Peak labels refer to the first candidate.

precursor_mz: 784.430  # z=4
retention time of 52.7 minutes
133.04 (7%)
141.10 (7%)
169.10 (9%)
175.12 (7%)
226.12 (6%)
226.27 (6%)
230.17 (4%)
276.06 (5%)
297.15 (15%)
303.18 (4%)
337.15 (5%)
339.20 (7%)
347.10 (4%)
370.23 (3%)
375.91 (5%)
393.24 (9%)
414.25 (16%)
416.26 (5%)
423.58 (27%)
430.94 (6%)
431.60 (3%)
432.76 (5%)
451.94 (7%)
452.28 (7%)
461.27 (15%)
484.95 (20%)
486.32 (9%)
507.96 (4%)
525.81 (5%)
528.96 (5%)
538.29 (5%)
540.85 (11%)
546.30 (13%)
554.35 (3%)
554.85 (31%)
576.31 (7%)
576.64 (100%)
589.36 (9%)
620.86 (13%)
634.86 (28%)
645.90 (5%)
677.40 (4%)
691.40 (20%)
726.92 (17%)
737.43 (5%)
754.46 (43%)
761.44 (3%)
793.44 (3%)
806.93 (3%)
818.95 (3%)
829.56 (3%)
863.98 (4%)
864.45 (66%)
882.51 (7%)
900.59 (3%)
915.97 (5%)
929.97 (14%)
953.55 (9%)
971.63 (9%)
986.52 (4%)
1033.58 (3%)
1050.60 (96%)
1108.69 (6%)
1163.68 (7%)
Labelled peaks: Imm-C(cam) = 133.04 | internal-PA-CO = 141.10 | internal-PA = 169.10 | y1 = 175.12 | internal-QP = 226.12 | tag ion = 230.17 | internal-C(cam)D = 276.06 | internal-PAQ = 297.15 | y2 = 303.18 | internal-PQL = 339.20 | internal-AC(cam)D = 347.10 | b6(3+) = 370.23 | y3 = 416.26 | b7(3+) = 423.58 | b8(3+) = 461.27 | b9(3+) = 484.95 | b5(2+) = 486.32 | y9(2+) = 525.81 | b10(3+) = 538.29 | b6(2+) = 554.85 | b11(3+) = 576.64 | b7(2+) = 634.86 | b8(2+) = 691.40 | b9(2+) = 726.92 | y6-NH3 = 737.43 | y6 = 754.46 | b10(2+) = 806.93 | b3 = 829.56 | b11(2+) = 864.45 | y7 = 882.51 | b4 = 900.59 | b12(2+) = 929.97 | y8 = 953.55 | b5 = 971.63 | b13(2+) = 986.52 | y9-NH3 = 1033.58 | y9 = 1050.60 | b6 = 1108.69 | y10 = 1163.68
Peptide: (tmt)-K(tmt)IEAAHC(cam)LAC(cam)DMLIPAQPQLLQR, 99%
Mods: a TMT 6/10/11-plex tag on the N-terminus, a TMT 6/10/11-plex tag on K1, carbamidomethylation on C7 and carbamidomethylation on C10 | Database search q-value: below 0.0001 | Protein: A-kinase anchor protein 8 (AKAP8, O43823) | Residues: 475-497 | Observed mass: 3133.691 Da

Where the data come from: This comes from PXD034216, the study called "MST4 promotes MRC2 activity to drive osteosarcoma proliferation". Organism of origin: Homo sapiens. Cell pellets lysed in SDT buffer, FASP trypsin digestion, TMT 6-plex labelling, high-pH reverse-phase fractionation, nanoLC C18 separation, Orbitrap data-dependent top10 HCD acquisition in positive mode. Recorded for this sample: strain: SaOS-2; material: osteosarcoma cells; tmt mix: MST4 overexpression and empty vector control, three replicates each. Digestion protease: trypsin. Fragmentation was carried out by HCD, with Orbitrap Fusion as the instrument.